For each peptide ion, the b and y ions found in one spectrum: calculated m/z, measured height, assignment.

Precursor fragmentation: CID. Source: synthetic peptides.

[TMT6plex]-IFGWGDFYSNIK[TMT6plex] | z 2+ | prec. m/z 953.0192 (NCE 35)
#1 343.2543 ... 20.0% (b1)
#2 376.2757 ... 23.0% (y1)
#3 489.3598 ... 14.0% (y2)
#4 490.3227 ... 22.0% (b2)
#5 547.3442 ... 19.0% (b3)
#6 586.8111 ... 3.0% (y8^2)
#7 603.4027 ... 12.0% (y3)
#8 690.4348 ... 29.0% (y4)
#9 708.3615 ... 1.0% (y10^2)
#10 733.4235 ... 24.0% (b4)
#11 781.8957 ... 3.0% (y11^2)
#12 790.4449 ... 10.0% (b5)
#13 853.4981 ... 23.0% (y5)
#14 905.4719 ... 100.0% (b6)
#15 1000.5665 ... 94.0% (y6)
#16 1052.5403 ... 19.0% (b7)
#17 1115.5934 ... 11.0% (y7)
#18 1172.6149 ... 49.0% (y8)
#19 1215.6036 ... 17.0% (b8)
#20 1302.6356 ... 7.0% (b9)
#21 1358.6942 ... 16.0% (y9)
#22 1415.7157 ... 36.0% (y10)
#23 1416.6786 ... 22.0% (b10)
#24 1529.7626 ... 22.0% (b11)
#25 1562.7841 ... 43.0% (y11)

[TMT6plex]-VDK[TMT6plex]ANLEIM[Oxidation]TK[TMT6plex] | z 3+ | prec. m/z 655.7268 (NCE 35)
#1 376.2757 ... 12.5% (y1)
#2 436.7839 ... 6.2% (b4^2)
#3 444.2656 ... 18.8% (b2)
#4 477.3234 ... 12.5% (y2)
#5 493.8054 ... 12.5% (b5^2)
#6 550.3474 ... 18.8% (b6^2)
#7 614.8687 ... 100.0% (b7^2)
#8 624.3588 ... 18.8% (y3)
#9 671.4108 ... 31.2% (b8^2)
#10 737.4429 ... 12.5% (y4)
#11 744.9285 ... 6.2% (b9^2)
#12 761.4574 ... 25.0% (y9^2)
#13 866.4855 ... 6.2% (y5)
#14 872.5605 ... 25.0% (b4)

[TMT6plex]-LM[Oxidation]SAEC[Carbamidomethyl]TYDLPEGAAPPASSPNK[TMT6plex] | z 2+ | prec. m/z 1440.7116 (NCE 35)
#1 490.3187 ... 2.0% (y2)
#2 587.3714 ... 17.0% (y3)
#3 648.3588 ... 1.0% (b4)
#4 674.4034 ... 10.0% (y4)
#5 761.4355 ... 7.0% (y5)
#6 777.4014 ... 4.0% (b5)
#7 832.4726 ... 7.0% (y6)
#8 929.5254 ... 10.0% (y7)
#9 937.4321 ... 3.0% (b6)
#10 1026.5781 ... 100.0% (y8)
#11 1038.4797 ... 3.0% (b7)
#12 1097.6152 ... 17.0% (y9)
#13 1168.6523 ... 3.0% (y10)
#14 1201.5431 ... 4.0% (b8)
#15 1225.6738 ... 15.0% (y11)
#16 1316.5699 ... 46.0% (b9)
#17 1354.7164 ... 3.0% (y12)
#18 1429.6541 ... 3.0% (b10)
#19 1451.7692 ... 14.0% (y13)
#20 1564.8533 ... 24.0% (y14)
#21 1655.7494 ... 6.0% (b12)
#22 1679.8801 ... 4.0% (y15)
#23 1712.7709 ... 1.0% (b13)
#24 1783.8080 ... 8.0% (b14)
#25 1842.9435 ... 1.0% (y16)
#26 1854.8451 ... 24.0% (b15)
#27 1943.9912 ... 1.0% (y17)

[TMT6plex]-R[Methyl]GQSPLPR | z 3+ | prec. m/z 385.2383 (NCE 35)
#1 136.5895 ... 1.0% (y2^2)
#2 175.1190 ... 24.0% (y1)
#3 193.1315 ... 4.0% (y3^2)
#4 200.6471 ... 5.0% (b1^2)
#5 229.1579 ... 12.0% (b2^2)
#6 241.6579 ... 22.0% (y4^2)
#7 272.1717 ... 40.0% (y2)
#8 285.1739 ... 11.0% (y5^2)
#9 293.1871 ... 8.0% (b3^2)
#10 336.7032 ... 37.0% (b4^2)
#11 349.2032 ... 16.0% (y6^2)
#12 377.7140 ... 25.0% (y7^2)
#13 385.2558 ... 1.0% (y3)
#14 400.2870 ... 10.0% (b1)
#15 441.7716 ... 100.0% (b6^2)
#16 457.3084 ... 4.0% (b2)
#17 482.3085 ... 70.0% (y4)
#18 490.2979 ... 18.0% (b7^2)
#19 569.3406 ... 17.0% (y5)
#20 585.3670 ... 38.0% (b3)
#21 672.3990 ... 3.0% (b4)
#22 697.3992 ... 2.0% (y6)
#23 754.4206 ... 3.0% (y7)
#24 882.5359 ... 4.0% (b6)

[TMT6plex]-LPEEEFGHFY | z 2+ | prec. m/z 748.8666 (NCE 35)
#1 329.1496 ... 5.0% (y2)
#2 343.2543 ... 13.0% (b1)
#3 466.2085 ... 7.0% (y3)
#4 523.2300 ... 4.0% (y4)
#5 569.3496 ... 7.0% (b3)
#6 577.7431 ... 1.0% (y9^2)
#7 584.7955 ... 100.0% (b8^2)
#8 658.3297 ... 89.0% (b9^2)
#9 670.2984 ... 10.0% (y5)
#10 698.3922 ... 9.0% (b4)
#11 799.3409 ... 4.0% (y6)
#12 827.4348 ... 27.0% (b5)
#13 928.3835 ... 3.0% (y7)
#14 974.5032 ... 21.0% (b6)
#15 1031.5247 ... 61.0% (b7)
#16 1154.4789 ... 15.0% (y9)
#17 1168.5836 ... 9.0% (b8)

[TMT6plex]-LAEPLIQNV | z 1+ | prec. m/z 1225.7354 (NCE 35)
#1 343.2543 ... 2.0% (b1)
#2 414.2914 ... 12.0% (b2)
#3 543.3340 ... 68.0% (b3)
#4 640.3867 ... 12.0% (b4)
#5 683.4086 ... 28.0% (y6)
#6 753.4708 ... 58.0% (b5)
#7 812.4512 ... 3.0% (y7)
#8 866.5549 ... 100.0% (b6)
#9 883.4883 ... 6.0% (y8)
#10 994.6135 ... 72.0% (b7)
#11 1108.6564 ... 60.0% (b8)

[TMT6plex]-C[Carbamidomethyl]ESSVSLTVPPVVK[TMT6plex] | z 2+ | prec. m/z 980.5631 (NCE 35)
#1 376.2757 ... 7.0% (y1)
#2 390.2009 ... 1.0% (b1)
#3 475.3441 ... 5.0% (y2)
#4 519.2435 ... 3.0% (b2)
#5 574.4125 ... 3.0% (y3)
#6 606.2755 ... 2.0% (b3)
#7 671.4653 ... 5.0% (y4)
#8 693.3075 ... 6.0% (b4)
#9 768.5181 ... 100.0% (y5)
#10 792.3759 ... 13.0% (b5)
#11 867.5865 ... 8.0% (y6)
#12 879.4080 ... 8.0% (b6)
#13 968.6342 ... 6.0% (y7)
#14 992.4920 ... 8.0% (b7)
#15 1081.7183 ... 3.0% (y8)
#16 1093.5397 ... 16.0% (b8)
#17 1168.7502 ... 8.0% (y9)
#18 1192.6082 ... 25.0% (b9)
#19 1267.8187 ... 2.0% (y10)
#20 1354.8507 ... 1.0% (y11)
#21 1441.8827 ... 2.0% (y12)
#22 1584.8505 ... 2.0% (b13)

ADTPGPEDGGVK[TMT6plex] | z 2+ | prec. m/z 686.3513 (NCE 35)
#1 288.1190 ... 1.0% (b3)
#2 376.2757 ... 7.0% (y1)
#3 465.7583 ... 2.0% (y7^2)
#4 475.3441 ... 2.0% (y2)
#5 532.3656 ... 3.0% (y3)
#6 542.7955 ... 100.0% (y9^2)
#7 589.3871 ... 7.0% (y4)
#8 593.3193 ... 15.0% (y10^2)
#9 650.8328 ... 2.0% (y11^2)
#10 668.2886 ... 17.0% (b7)
#11 704.4140 ... 4.0% (y5)
#12 783.3156 ... 2.0% (b8)
#13 840.3370 ... 2.0% (b9)
#14 930.5094 ... 3.0% (y7)
#15 987.5308 ... 3.0% (y8)
#16 996.4269 ... 2.0% (b11)
#17 1084.5836 ... 3.0% (y9)

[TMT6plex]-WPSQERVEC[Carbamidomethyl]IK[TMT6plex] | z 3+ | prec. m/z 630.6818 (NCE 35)
#1 188.6415 ... 1.0% (y1^2)
#2 325.1989 ... 1.0% (y3^2)
#3 376.2757 ... 17.0% (y1)
#4 389.7202 ... 2.0% (y4^2)
#5 416.2495 ... 34.0% (b1)
#6 489.3598 ... 10.0% (y2)
#7 507.2719 ... 10.0% (b6^2)
#8 513.3023 ... 1.0% (b2)
#9 517.3049 ... 21.0% (y6^2)
#10 556.8062 ... 4.0% (b7^2)
#11 581.8262 ... 4.0% (y7^2)
#12 600.3343 ... 10.0% (b3)
#13 621.3275 ... 12.0% (b8^2)
#14 645.8555 ... 1.0% (y8^2)
#15 649.3904 ... 24.0% (y3)
#16 689.3715 ... 3.0% (y9^2)
#17 701.3428 ... 4.0% (b9^2)
#18 728.3929 ... 10.0% (b4)
#19 737.8979 ... 100.0% (y10^2)
#20 757.8848 ... 5.0% (b10^2)
#21 778.4330 ... 10.0% (y4)
#22 857.4355 ... 12.0% (b5)
#23 877.5015 ... 9.0% (y5)

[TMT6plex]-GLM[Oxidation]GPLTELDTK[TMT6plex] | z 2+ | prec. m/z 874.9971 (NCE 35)
#1 287.1917 ... 4.0% (b1)
#2 376.2757 ... 8.0% (y1)
#3 400.2757 ... 11.0% (b2)
#4 477.3234 ... 100.0% (y2)
#5 547.3112 ... 10.0% (b3)
#6 592.3503 ... 11.0% (y3)
#7 604.3326 ... 5.0% (b4)
#8 705.4344 ... 16.0% (y4)
#9 814.4694 ... 5.0% (b6)
#10 834.4770 ... 41.0% (y5)
#11 915.5171 ... 4.0% (b7)
#12 935.5247 ... 8.0% (y6)
#13 1044.5597 ... 8.0% (b8)
#14 1048.6088 ... 2.0% (y7)
#15 1145.6615 ... 11.0% (y8)
#16 1157.6438 ... 5.0% (b9)
#17 1202.6830 ... 21.0% (y9)
#18 1272.6707 ... 68.0% (b10)
#19 1349.7184 ... 5.0% (y10)
#20 1373.7184 ... 4.0% (b11)

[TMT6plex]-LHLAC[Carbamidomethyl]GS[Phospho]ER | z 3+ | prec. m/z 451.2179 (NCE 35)
#1 175.1190 ... 16.0% (y1)
#2 240.6602 ... 17.0% (b2^2)
#3 297.2023 ... 82.0% (b3^2)
#4 304.1616 ... 46.0% (y2)
#5 332.7208 ... 73.0% (b4^2)
#6 343.2543 ... 9.0% (b1)
#7 344.6096 ... 16.0% (y5^2)
#8 380.1282 ... 13.0% (y6^2)
#9 412.7361 ... 100.0% (b5^2)
#10 436.6702 ... 36.0% (y7^2)
#11 471.1599 ... 4.0% (y3)
#12 480.3132 ... 94.0% (b2)
#13 505.1997 ... 2.0% (y8^2)
#14 524.7460 ... 6.0% (b7^2)
#15 528.1814 ... 10.0% (y4)
#16 589.2673 ... 5.0% (b8^2)
#17 593.3973 ... 26.0% (b3)
#18 664.4344 ... 11.0% (b4)
#19 688.2120 ... 20.0% (y5)
#20 759.2491 ... 19.0% (y6)
#21 872.3332 ... 2.0% (y7)

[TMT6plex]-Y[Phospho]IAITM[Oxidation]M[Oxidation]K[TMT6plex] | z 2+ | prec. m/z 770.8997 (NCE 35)
#1 376.2757 ... 29.0% (y1)
#2 473.1999 ... 40.0% (b1)
#3 478.2613 ... 5.0% (y6^2)
#4 523.3112 ... 17.0% (y2)
#5 534.8033 ... 2.0% (y7^2)
#6 586.2839 ... 35.0% (b2)
#7 657.3210 ... 100.0% (b3)
#8 670.3466 ... 17.0% (y3)
#9 871.4528 ... 12.0% (b5)
#10 884.4783 ... 22.0% (y5)
#11 955.5154 ... 32.0% (y6)
#12 1018.4882 ... 5.0% (b6)
#13 1068.5995 ... 24.0% (y7)
#14 1165.5236 ... 11.0% (b7)

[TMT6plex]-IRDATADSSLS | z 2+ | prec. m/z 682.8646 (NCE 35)
#1 343.2543 ... 2.0% (b1)
#2 393.1980 ... 1.0% (y4)
#3 429.2558 ... 3.0% (b6^2)
#4 486.7692 ... 100.0% (b7^2)
#5 499.3554 ... 1.0% (b2)
#6 530.2852 ... 8.0% (b8^2)
#7 573.8013 ... 46.0% (b9^2)
#8 614.3823 ... 18.0% (b3)
#9 630.3433 ... 54.0% (b10^2)
#10 751.3469 ... 4.0% (y8)
#11 786.4671 ... 1.0% (b5)
#12 857.5042 ... 2.0% (b6)
#13 972.5312 ... 3.0% (b7)
#14 1022.4749 ... 1.0% (y10)
#15 1059.5632 ... 2.0% (b8)
#16 1146.5952 ... 6.0% (b9)